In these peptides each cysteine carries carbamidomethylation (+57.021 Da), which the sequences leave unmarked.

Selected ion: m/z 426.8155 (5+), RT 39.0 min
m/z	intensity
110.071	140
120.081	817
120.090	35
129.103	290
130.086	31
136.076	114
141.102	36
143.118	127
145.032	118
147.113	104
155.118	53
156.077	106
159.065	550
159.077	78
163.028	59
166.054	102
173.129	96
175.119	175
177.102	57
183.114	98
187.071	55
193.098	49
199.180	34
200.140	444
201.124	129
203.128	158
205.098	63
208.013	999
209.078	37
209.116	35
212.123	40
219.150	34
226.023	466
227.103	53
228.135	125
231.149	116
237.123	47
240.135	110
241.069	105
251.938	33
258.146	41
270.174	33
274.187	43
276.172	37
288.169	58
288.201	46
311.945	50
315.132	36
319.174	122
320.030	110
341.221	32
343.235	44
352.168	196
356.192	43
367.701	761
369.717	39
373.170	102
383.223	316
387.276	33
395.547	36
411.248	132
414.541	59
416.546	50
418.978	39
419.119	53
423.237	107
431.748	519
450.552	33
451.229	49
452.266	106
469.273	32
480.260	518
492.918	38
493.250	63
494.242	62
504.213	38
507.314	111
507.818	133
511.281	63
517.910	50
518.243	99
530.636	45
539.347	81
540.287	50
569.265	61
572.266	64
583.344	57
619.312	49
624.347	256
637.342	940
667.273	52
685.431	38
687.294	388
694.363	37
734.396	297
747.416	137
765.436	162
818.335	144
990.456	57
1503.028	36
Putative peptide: KFGFVDAQKEDMPPEHVR (confidence 99%)
Modified residues: none | Chemical formula: C95H144N26O28S | Theoretical neutral mass: 2129.0364 Da | Precursor error: +2.2 ppm | Share of listed intensity explained: 34% | Cleavages seen: 12 of 17 | Source protein: Pre-mRNA-processing-splicing factor 8 (PRPF8, Q6P2Q9) | Location: 50-67 | Measured neutral mass: 2129.041 Da
Explained peaks:
637.342,y_5
120.081,imm F
367.701,y_6++
480.260,b_4
734.396,y_6
352.168,int. FGF
175.119,y_1
110.071,imm H
411.248,y_3
319.174,y_5++
452.266,a_4
373.170,int. KED
511.281,b_9++
540.287,y_4
517.910,y_13+++
619.312,y_10++
274.187,y_2
504.213,int. KEDM
694.363,b_6
276.172,b_2
315.132,int. DAQ

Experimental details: Taxon: Homo sapiens. The protease used was trypsin. MS2 fragmentation method: HCD.